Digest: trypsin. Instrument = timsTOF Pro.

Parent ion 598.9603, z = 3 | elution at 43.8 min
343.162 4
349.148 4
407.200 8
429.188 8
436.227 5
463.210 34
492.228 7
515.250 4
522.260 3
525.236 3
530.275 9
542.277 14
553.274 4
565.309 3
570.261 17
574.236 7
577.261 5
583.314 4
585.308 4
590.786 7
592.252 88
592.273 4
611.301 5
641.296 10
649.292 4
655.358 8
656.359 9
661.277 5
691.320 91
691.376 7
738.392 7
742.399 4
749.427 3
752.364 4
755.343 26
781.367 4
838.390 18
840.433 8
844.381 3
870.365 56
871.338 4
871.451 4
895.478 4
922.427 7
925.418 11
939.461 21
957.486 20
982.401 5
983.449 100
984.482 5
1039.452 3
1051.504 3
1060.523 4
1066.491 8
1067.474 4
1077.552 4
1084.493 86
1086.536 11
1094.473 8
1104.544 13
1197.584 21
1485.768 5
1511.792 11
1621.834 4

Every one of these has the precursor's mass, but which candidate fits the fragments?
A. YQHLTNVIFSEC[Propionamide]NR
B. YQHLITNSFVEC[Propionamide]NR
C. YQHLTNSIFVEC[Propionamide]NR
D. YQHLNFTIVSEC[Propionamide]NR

Option: B; peptide: YQHLITNSFVEC[Propionamide]NR.

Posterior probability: 0.99
Fragment matches: {"349.148": "int. NSF", "429.188": "b3", "463.210": "y3", "542.277": "b4", "574.236": "y4-H2O", "592.252": "y4", "655.358": "b5", "691.320": "y5", "738.392": "b6-H2O", "752.364": "y12++", "838.390": "y6", "925.418": "y7", "939.461": "b8-H2O", "957.486": "b8", "1039.452": "y8", "1086.536": "b9-H2O", "1104.544": "b9"}